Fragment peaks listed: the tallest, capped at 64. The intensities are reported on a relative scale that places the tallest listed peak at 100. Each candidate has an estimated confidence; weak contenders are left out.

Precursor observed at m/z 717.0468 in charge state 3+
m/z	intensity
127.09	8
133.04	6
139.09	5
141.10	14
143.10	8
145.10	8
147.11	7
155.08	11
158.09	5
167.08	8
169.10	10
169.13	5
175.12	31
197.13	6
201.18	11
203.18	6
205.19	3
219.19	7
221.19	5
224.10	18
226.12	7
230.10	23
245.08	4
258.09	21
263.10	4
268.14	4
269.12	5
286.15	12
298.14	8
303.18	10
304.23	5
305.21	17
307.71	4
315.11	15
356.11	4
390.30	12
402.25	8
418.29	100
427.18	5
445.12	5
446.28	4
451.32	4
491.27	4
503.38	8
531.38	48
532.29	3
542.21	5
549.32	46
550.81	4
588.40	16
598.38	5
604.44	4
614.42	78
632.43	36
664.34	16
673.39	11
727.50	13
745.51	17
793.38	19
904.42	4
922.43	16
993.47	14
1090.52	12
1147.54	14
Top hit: (itraq8)-LLTLPC(cam)GPAEEDFVQR, 99%
Modified residues: an iTRAQ 8-plex tag on the N-terminus and carbamidomethylation on C6; Calculated monoisotopic mass: 2148.1192 Da; Precursor mass error: -0.3 ppm; Matched intensity: 80%; Backbone bonds with an ion: 14 of 15; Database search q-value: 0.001; Stretches of unproven order: P5-C6
Ion assignments:
- int. GP-CO, 127.09
- immonium C(cam), 133.04
- int. PA-CO, 141.10
- int. GP, 155.08
- y1-NH3, 158.09
- int. PA, 169.10
- y1, 175.12
- int. GPA, 226.12
- int. PC(cam)-CO, 230.10
- int. ED, 245.08
- int. PC(cam), 258.09
- int. DF, 263.10
- y2-NH3, 286.15
- int. PAE, 298.14
- y2, 303.18
- whole tag, 305.21
- int. PC(cam)G, 315.11
- a1, 390.30
- y3, 402.25
- b1, 418.29
- int. PAEE, 427.18
- a2, 503.38
- b2, 531.38
- y4-NH3, 532.29
- int. PAEED, 542.21
- y4, 549.32
- a3, 604.44
- b3-H2O, 614.42
- b3, 632.43
- y5, 664.34
- b4-H2O, 727.50
- b4, 745.51
- y6, 793.38
- y7-H2O, 904.42
- y7, 922.43
- y8, 993.47
- y9, 1090.52
- y10, 1147.54

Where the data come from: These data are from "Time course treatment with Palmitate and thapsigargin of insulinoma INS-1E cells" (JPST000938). Sample organism: Rattus rattus. The digesting enzyme was trypsin. Recorded with HCD fragmentation (instrument: LTQ Orbitrap Velos).